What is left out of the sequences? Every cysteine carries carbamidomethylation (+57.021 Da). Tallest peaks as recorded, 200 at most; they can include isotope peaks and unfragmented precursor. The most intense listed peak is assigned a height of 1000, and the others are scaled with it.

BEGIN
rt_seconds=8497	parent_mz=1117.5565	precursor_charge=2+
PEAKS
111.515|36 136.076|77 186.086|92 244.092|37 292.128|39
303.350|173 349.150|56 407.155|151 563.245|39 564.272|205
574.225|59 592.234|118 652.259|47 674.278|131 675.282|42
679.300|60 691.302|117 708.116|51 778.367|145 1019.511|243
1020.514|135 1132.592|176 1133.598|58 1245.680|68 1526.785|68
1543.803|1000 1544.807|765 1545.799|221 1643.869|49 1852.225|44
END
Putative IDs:
1) ANYQDVPSNIIGAIVDSNSTR | very strong
Modified residues: none
Monoisotopic mass: 2233.0975 Da
Mass error: +0.4 ppm
Cleavages seen: 10 of 20
Neutral mass: 2233.098 Da
Annotation:
1543.803,y15
1544.807,y15 M+1
1019.511,y10
1545.799,y15 M+2
564.272,y5
1132.592,y11
407.155,internal YQD
778.367,y7
1020.514,y10 M+1
674.278,b6-NH3
592.234,b5
691.302,b6
186.086,b2
136.076,Y immonium
1245.680,y12
1526.785,y15-NH3
679.300,y6
574.225,b5-H2O
1133.598,y11 M+1
349.150,b3
675.282,b6-NH3 M+1
292.128,internal YQ
244.092,internal QD

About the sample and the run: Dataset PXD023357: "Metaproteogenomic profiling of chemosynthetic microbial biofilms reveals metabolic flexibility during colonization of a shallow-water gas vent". Sample details: organism: microbial mat metagenome (Epsilon- and Gammaproteobacteria); material: filamentous microbial biofilm; setting: shallow-water marine gas vent, about 3 m depth; extract: total protein, Laemmli buffer and urea, in-gel trypsin digest; method: label-free nanoLC-MS/MS, C18, Q Exactive HF, data-dependent acquisition. Digest: trypsin.